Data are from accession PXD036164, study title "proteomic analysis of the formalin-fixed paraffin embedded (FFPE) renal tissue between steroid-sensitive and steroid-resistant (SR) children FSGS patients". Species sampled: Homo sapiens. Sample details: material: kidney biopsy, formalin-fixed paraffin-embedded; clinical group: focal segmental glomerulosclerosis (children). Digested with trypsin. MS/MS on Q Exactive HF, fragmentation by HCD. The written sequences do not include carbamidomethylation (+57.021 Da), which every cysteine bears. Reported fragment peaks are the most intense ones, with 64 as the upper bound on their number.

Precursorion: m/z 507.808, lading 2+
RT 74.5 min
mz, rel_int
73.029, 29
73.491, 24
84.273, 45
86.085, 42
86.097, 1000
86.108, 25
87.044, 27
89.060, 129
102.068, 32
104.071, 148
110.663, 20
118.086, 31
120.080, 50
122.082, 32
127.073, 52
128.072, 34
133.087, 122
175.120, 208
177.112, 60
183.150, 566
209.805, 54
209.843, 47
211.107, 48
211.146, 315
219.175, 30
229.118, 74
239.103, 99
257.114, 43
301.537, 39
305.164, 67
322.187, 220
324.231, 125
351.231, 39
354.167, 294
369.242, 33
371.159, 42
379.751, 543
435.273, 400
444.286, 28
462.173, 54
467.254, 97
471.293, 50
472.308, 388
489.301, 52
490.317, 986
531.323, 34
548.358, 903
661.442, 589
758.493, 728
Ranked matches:
1) [Formyl]-DLPLLLFR, 0.85
Modified residues: formylation on the N-terminus
Elemental formula: C49H79N11O12
Calculated mass: 1013.5910 Da
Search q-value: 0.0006
Taxon: Homo sapiens
Precursor neutral mass: 1013.601 Da
Order not shown by the fragments: D1-L2
Ion assignments: {"immonium L/I": 86.10, "immonium F": 120.08, "y1": 175.12, "internal LP-CO": 183.15, "internal LP": 211.15, "a2": 229.12, "b2-H2O": 239.10, "b2": 257.11, "y2-NH3": 305.16, "y2": 322.19, "internal LPL": 324.23, "b3": 354.17, "y6^2": 379.75, "y3": 435.27, "b4": 467.25, "y4": 548.36, "y5": 661.44, "y6": 758.49}